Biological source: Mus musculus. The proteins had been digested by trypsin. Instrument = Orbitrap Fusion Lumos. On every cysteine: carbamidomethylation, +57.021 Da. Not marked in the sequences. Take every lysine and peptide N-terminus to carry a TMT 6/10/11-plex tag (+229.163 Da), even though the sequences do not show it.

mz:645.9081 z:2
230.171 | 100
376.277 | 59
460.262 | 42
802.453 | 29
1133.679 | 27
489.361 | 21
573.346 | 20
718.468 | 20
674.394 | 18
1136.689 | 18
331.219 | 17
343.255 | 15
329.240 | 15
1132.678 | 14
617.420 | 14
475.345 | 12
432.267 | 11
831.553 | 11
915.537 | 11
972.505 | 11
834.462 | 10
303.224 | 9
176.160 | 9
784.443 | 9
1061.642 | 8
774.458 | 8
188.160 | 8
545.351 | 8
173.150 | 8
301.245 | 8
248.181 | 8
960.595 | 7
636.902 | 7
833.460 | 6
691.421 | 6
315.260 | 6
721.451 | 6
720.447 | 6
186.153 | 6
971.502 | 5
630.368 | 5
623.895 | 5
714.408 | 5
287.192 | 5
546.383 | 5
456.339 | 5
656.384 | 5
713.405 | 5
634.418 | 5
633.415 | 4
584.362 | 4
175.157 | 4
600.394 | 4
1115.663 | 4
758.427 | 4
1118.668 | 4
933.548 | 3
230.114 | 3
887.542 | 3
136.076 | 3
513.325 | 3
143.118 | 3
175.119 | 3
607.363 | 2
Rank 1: TELTQIK (prob. 0.99)
Modifications: only the fixed ones; Molecular formula: C52[13C]8H105N11[15N]2O17; Error: +4.3 ppm; Backbone bonds with an ion: 6 of 6
Identified fragments:
230.171 | 100 <whole tag>
376.277 | 59 <y_1>
460.262 | 42 <b_2>
802.453 | 29 <b_5>
1133.679 | 27 <unknown>
489.361 | 21 <y_2>
573.346 | 20 <b_3>
718.468 | 20 <y_4>
674.394 | 18 <b_4>
1136.689 | 18 <unknown>
331.219 | 17 <b_1>
343.255 | 15 <unknown>
329.240 | 15 <unknown>
1132.678 | 14 <unknown>
617.420 | 14 <y_3>
475.345 | 12 <unknown>
432.267 | 11 <a_2>
831.553 | 11 <y_5>
915.537 | 11 <b_6>
972.505 | 11 <unknown>
834.462 | 10 <unknown>
303.224 | 9 <a_1>
176.160 | 9 <unknown>
784.443 | 9 <b_5-H2O>
1061.642 | 8 <unknown>
774.458 | 8 <a_5>
188.160 | 8 <unknown>
545.351 | 8 <a_3>
173.150 | 8 <unknown>
301.245 | 8 <unknown>
248.181 | 8 <unknown>
960.595 | 7 <y_6>
636.902 | 7 <parent-H2O 2+>
833.460 | 6 <unknown>
691.421 | 6 <unknown>
315.260 | 6 <unknown>
721.451 | 6 <unknown>
720.447 | 6 <unknown>
186.153 | 6 <unknown>
971.502 | 5 <unknown>
630.368 | 5 <unknown>
623.895 | 5 <unknown>
714.408 | 5 <unknown>
287.192 | 5 <unknown>
546.383 | 5 <unknown>
456.339 | 5 <unknown>
656.384 | 5 <b_4-H2O>
713.405 | 5 <unknown>
634.418 | 5 <unknown>
633.415 | 4 <unknown>
584.362 | 4 <unknown>
175.157 | 4 <unknown>
600.394 | 4 <y_3-NH3>
1115.663 | 4 <unknown>
758.427 | 4 <unknown>
1118.668 | 4 <unknown>
933.548 | 3 <unknown>
230.114 | 3 <int. TQ>
887.542 | 3 <a_6>
136.076 | 3 <unknown>
513.325 | 3 <unknown>
143.118 | 3 <unknown>
175.119 | 3 <unknown>
607.363 | 2 <unknown>
Probable co-eluting peptide: VPSAESGGGLQSSAVK, charge 3, m/z 644.70; its peaks: 475.345 y_2; 513.325 b_3; 546.383 y_3; 584.362 b_4; 633.415 y_4; 713.405 b_5; 720.447 y_5; 971.502 b_9